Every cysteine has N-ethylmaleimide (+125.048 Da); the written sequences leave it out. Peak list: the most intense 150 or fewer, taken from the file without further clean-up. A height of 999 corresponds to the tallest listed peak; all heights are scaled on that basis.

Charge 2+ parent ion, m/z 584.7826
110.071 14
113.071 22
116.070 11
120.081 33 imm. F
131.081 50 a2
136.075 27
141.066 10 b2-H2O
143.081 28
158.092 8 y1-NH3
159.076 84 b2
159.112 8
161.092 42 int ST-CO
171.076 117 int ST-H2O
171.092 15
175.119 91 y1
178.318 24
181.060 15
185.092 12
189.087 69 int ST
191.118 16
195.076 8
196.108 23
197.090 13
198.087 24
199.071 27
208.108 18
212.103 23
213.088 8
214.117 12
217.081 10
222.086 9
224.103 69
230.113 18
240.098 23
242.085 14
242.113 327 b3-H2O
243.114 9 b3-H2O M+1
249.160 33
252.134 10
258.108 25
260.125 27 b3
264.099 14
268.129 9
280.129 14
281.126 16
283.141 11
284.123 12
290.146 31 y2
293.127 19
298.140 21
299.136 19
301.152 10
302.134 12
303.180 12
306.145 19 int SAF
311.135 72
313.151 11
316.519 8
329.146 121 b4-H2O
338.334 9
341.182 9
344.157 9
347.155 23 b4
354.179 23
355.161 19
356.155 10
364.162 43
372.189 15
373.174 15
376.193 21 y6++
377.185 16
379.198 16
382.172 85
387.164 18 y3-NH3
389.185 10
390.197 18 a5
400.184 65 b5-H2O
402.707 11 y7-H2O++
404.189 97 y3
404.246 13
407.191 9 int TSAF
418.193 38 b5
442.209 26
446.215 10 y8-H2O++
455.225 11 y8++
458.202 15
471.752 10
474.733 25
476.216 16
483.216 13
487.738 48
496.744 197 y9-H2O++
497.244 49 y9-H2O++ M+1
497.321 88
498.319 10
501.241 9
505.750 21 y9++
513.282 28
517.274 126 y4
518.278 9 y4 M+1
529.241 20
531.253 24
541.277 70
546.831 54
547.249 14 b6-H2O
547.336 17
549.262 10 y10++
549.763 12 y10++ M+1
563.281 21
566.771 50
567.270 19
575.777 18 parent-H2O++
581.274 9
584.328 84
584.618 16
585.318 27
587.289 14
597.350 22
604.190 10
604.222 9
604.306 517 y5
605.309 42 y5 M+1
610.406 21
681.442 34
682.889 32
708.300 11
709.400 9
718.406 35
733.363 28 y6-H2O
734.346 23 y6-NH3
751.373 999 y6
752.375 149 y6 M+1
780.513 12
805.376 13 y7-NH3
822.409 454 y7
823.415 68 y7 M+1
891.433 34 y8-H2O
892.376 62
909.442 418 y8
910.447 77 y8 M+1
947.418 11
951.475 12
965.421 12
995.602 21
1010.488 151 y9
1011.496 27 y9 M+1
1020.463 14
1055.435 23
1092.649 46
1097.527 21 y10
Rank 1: ASTSAFSLNDR - almost certain
Mods: none
Monoisotopic mass: 1167.5520 Da
Precursor mass error: -1.2 ppm
Share of listed intensity explained: 69%
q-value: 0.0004
Measured neutral mass: 1167.551 Da
Order not shown by the fragments: none

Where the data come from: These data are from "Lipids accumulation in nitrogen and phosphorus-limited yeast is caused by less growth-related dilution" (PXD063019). Organisms in this study: Yarrowia lipolytica and Rhodotorula toruloides. Recorded for this sample: strain: IFO0880; material: cells; method: label-free data-dependent acquisition, Orbitrap Fusion Lumos. Digestion enzyme: trypsin. Fragment ions were generated by HCD.